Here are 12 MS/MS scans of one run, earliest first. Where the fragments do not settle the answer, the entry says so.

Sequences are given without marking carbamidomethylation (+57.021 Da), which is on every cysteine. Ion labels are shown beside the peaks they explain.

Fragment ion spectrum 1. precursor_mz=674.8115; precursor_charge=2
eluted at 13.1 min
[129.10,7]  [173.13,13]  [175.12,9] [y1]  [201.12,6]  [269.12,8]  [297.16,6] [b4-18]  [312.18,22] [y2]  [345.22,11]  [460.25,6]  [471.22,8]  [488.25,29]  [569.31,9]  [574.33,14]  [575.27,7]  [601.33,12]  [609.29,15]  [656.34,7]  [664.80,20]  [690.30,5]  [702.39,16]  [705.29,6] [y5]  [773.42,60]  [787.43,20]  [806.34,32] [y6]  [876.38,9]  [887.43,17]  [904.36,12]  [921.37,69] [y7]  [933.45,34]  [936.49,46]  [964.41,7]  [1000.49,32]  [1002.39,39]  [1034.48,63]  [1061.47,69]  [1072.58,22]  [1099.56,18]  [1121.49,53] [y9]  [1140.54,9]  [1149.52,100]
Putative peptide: AGVSIDTYDDHR
Match probability: 0.99
Alternative assignments: none
Theoretical neutral mass: 1347.6055 Da
Precursor mass error: +2.2 ppm
Bond coverage: 6 of 11
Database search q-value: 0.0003
Protein: 3-phosphoshikimate 1-carboxyvinyltransferase (PPAR00522_LOCUS12681, A0A7S0YHR7)

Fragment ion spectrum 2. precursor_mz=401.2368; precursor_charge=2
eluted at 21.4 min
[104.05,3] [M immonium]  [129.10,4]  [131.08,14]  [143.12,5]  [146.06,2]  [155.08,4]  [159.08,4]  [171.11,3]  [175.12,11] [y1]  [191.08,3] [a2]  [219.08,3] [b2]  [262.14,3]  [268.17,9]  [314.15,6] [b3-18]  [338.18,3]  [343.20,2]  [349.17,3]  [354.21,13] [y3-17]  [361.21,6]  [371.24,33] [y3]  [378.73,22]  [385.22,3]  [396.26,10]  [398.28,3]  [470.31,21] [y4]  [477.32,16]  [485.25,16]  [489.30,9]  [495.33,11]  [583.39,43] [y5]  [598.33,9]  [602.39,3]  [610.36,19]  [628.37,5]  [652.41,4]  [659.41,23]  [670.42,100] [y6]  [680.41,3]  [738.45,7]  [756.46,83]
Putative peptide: MSLVPVR
Match probability: 0.99
Alternative assignments: none
Theoretical neutral mass: 800.4578 Da
Precursor mass error: +1.5 ppm
Bond coverage: 5 of 6
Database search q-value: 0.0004
Protein: Small ribosomal subunit protein uS5 (PPAR00522_LOCUS13820, A0A7S0V6W1)

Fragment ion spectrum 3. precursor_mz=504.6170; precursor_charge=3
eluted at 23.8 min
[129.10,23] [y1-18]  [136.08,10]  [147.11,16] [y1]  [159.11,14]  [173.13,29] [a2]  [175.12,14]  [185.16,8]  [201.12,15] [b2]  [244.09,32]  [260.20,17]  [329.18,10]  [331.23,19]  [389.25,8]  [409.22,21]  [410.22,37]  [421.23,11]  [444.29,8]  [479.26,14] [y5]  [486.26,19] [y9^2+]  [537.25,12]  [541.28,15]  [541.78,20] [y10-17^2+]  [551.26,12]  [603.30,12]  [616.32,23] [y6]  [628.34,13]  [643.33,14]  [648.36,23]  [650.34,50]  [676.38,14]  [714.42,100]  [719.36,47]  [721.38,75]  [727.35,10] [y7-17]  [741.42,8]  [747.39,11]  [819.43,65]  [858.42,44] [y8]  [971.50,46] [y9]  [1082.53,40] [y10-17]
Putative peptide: TVLVQLNQHGFGAK
Match probability: 0.90
Alternative assignments: none
Theoretical neutral mass: 1510.8256 Da
Precursor mass error: +2.4 ppm
Bond coverage: 6 of 13
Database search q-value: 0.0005
Protein: ethanolamine kinase (PPAR00522_LOCUS21396, A0A7S0VNF9)

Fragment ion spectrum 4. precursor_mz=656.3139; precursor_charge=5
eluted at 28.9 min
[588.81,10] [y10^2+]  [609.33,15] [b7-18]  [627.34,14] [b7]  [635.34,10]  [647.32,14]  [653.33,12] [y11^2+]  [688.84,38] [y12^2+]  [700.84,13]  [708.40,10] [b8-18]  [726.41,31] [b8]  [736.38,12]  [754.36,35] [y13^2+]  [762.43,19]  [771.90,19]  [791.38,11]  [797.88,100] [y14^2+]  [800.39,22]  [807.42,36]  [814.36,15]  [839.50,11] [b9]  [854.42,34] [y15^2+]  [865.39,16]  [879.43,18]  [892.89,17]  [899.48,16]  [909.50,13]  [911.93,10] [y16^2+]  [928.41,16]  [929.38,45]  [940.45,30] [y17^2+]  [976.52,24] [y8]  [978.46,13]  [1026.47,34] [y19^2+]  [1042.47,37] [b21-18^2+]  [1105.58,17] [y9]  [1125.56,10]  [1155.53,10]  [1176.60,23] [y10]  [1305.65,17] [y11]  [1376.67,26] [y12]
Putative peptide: SKPAAATVIEEEGDGDISMAEAESKEEVKEK
Match probability: 0.99
Alternative assignments: none
Theoretical neutral mass: 3276.5555 Da
Precursor mass error: -6.8 ppm
Bond coverage: 14 of 30
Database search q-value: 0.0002
Protein: STI1 domain-containing protein (PPAR00522_LOCUS22116, A0A7S0VN33)

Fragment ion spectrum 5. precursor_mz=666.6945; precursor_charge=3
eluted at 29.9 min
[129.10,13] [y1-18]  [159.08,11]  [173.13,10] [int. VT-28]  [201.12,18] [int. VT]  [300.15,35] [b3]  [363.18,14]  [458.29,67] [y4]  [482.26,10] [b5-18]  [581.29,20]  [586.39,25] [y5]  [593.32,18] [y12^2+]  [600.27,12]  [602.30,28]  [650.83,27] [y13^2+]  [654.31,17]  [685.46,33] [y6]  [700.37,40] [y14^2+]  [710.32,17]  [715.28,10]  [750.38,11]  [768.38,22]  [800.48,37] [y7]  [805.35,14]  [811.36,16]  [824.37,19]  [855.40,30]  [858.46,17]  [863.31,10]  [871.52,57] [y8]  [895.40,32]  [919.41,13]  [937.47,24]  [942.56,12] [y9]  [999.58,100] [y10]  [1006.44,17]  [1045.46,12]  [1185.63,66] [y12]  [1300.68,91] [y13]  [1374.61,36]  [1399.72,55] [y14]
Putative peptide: ADLVTVVDGEGAADVKPITK
Match probability: 0.99
Alternative assignments: none
Theoretical neutral mass: 1997.0681 Da
Precursor mass error: -3.2 ppm
Bond coverage: 11 of 19
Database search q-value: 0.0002
Protein: RNA helicase (PPAR00522_LOCUS9962, A0A7S0YFI4)

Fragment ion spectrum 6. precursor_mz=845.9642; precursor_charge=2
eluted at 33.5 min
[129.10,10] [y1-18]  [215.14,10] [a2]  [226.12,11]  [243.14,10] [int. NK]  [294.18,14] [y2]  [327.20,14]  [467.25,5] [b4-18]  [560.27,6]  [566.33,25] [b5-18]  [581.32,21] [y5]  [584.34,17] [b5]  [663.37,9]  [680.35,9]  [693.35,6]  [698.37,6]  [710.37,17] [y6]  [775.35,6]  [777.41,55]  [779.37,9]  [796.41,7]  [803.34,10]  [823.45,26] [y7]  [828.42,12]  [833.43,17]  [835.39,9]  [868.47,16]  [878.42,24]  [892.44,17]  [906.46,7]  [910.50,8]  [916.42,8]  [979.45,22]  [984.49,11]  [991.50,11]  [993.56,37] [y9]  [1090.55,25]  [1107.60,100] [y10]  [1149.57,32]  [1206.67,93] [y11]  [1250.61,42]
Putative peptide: EINKVNGIIESTVFK
Match probability: 0.99
Alternative assignments: none
Theoretical neutral mass: 1689.9301 Da
Precursor mass error: -9.6 ppm
Bond coverage: 7 of 14
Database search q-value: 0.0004
Protein: phosphoglycerate dehydrogenase (A6XGS4)
Likely interfering peptide: VVQLTGLSDPVYAEAK, 2+, precursor 845.45. Ions: 327.20 is b3, 777.41 is y7, 1149.57 is y11, 1250.61 is y12

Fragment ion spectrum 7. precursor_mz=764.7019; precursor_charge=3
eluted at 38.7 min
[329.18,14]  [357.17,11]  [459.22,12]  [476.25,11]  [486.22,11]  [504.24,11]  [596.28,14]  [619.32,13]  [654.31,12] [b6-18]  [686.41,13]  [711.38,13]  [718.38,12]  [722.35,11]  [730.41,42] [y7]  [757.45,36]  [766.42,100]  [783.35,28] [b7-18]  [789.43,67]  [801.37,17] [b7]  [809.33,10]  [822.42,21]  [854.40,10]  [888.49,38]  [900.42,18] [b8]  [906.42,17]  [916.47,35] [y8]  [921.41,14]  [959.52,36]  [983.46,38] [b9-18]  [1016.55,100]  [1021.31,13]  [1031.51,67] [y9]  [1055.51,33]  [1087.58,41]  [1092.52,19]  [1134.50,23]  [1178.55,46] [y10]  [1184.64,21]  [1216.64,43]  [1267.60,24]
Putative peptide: ELKDGEEVTLM[+15.9949]DWGNAIVEK
Match probability: 0.90
Alternative assignments: none
Theoretical neutral mass: 2291.0991 Da
Precursor mass error: -6.7 ppm
Bond coverage: 6 of 19
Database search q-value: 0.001
Protein: glutamate--tRNA ligase (A6XGW7)

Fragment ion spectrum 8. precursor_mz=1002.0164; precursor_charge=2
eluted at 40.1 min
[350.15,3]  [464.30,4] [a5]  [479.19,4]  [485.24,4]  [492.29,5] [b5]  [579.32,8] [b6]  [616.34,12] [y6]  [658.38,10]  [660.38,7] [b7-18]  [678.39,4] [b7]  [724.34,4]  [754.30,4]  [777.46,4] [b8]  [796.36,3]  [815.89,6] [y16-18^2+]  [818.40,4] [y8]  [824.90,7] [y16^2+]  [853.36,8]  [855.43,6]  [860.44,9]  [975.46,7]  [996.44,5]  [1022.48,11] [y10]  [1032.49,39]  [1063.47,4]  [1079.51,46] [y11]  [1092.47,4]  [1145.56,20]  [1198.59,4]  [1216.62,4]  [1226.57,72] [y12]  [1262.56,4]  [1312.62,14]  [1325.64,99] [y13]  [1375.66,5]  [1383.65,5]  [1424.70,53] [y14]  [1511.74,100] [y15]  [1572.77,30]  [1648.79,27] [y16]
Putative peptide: IGAIHSVVFGGFSDEALAGR
Match probability: 0.90
Alternative assignments: none
Theoretical neutral mass: 2002.0272 Da
Precursor mass error: -4.5 ppm
Bond coverage: 9 of 19
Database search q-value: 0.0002

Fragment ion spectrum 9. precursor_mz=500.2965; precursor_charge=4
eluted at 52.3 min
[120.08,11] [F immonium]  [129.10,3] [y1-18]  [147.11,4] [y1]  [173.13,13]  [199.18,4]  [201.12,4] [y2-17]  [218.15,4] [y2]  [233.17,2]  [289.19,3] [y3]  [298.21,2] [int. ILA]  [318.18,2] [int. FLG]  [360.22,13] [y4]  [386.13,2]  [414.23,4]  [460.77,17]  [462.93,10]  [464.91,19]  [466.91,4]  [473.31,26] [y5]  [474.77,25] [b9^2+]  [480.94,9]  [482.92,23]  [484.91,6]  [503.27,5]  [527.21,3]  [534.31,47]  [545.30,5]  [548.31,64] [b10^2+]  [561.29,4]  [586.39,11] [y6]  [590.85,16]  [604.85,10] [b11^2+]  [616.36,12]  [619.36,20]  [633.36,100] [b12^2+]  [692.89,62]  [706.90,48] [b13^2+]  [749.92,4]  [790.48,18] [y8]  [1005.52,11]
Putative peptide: SRPGRPSPLFLGFILAAAK
Match probability: 0.99
Alternative assignments: none
Theoretical neutral mass: 1997.1575 Da
Precursor mass error: -0.3 ppm
Bond coverage: 10 of 18
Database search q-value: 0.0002
Protein: CTP synthase (PPAR00522_LOCUS21650, A0A7S0VQB1)

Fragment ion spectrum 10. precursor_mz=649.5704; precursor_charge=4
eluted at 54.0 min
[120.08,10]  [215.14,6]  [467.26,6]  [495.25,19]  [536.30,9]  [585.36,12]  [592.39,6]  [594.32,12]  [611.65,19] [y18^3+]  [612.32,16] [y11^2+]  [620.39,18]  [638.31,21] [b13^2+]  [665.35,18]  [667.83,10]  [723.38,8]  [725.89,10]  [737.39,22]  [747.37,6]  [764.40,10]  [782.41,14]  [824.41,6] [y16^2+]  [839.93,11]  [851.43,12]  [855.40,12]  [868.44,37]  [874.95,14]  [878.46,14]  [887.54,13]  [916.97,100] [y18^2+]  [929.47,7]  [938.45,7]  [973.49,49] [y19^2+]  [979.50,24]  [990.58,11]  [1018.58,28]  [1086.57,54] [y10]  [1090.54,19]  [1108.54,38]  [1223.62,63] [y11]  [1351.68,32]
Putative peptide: GEGRYSLQGGNVGPHNPESISNIGR
Match probability: 0.80
Alternative assignments: anything else - 0.20

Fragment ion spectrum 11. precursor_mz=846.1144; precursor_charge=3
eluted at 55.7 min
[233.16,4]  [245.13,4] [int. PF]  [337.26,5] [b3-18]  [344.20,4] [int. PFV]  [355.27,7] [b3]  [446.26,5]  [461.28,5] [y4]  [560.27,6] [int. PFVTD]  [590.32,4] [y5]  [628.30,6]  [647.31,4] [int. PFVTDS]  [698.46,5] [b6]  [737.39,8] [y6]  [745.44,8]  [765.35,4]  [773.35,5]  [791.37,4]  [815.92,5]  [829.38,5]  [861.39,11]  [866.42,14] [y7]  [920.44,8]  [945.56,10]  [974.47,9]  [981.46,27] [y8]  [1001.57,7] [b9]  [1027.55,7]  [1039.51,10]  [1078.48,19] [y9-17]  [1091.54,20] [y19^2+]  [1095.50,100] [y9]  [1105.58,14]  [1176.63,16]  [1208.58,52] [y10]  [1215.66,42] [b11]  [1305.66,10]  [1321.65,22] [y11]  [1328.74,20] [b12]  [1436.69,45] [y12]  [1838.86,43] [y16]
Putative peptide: KLLPFVTDSVDLINDEFEKGTR
Match probability: 0.99
Alternative assignments: none
Theoretical neutral mass: 2535.3221 Da
Precursor mass error: -0.3 ppm
Bond coverage: 12 of 21
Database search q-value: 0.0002
Protein: Adenylosuccinate synthetase (PPAR00522_LOCUS1097, A0A7S0UPU2)

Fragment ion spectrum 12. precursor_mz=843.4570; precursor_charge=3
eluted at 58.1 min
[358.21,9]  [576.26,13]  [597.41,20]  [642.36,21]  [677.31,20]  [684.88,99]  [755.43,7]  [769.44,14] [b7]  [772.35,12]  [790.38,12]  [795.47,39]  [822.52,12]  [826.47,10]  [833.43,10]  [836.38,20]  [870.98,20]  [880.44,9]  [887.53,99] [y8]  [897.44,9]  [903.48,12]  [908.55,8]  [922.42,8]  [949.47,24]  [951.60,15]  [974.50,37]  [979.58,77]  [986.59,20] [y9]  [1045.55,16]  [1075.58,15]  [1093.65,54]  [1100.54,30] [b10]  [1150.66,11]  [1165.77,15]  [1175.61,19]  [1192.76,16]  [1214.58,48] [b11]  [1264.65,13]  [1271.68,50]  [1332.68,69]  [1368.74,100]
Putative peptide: KELDGLLSDENLSQVPFLVLGNK
Match probability: 0.60
Alternative assignments: anything else - 0.40

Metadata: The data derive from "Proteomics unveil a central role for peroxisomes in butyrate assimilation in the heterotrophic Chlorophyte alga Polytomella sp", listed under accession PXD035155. Sample from Polytomella sp. SAG 198.80. Sample conditions: strain: SAG 198.80; material: cells; medium: HAP medium with acetate (1 gC/L); time: exponential growth phase. The digest was prepared with trypsin. Note that the instrument was Q Exactive HF.